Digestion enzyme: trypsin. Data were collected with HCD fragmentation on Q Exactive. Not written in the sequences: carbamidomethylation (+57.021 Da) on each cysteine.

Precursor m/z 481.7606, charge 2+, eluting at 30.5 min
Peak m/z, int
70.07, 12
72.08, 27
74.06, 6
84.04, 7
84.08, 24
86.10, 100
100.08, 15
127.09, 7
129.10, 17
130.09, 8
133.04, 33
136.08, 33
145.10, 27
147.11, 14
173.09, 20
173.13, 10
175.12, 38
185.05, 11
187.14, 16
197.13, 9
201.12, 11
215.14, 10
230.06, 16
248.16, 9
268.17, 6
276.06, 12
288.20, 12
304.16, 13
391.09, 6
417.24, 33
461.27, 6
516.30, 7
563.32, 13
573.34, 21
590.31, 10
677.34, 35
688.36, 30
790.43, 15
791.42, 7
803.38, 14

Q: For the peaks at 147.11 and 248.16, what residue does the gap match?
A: The spacing of 101.05 matches threonine (T), whose residue mass is 101.05.

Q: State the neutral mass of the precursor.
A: 961.507 Da, obtained as 2 × (m/z − 1.00728).

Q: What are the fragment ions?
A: 86.10 Imm-L/I; 677.34 y6; 145.10 a2; 72.08 Imm-V; 84.08 Imm-K-NH3; 173.09 b2; 129.10 y1-H2O; 790.43 y7; 147.11 y1; 590.31 y5; 248.16 y2; 130.09 y1-NH3; 84.04 Imm-E-H2O; 74.06 Imm-T; 268.17 b3-H2O; 461.27 y4

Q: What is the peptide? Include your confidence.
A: ATLSENVTK
P(correct): 0.99

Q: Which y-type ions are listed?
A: y1, y2, y4, y5, y6 and y7.

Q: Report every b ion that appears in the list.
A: b2.

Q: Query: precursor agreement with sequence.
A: The m/z calculates to 481.7613, so the error is -1.4 ppm.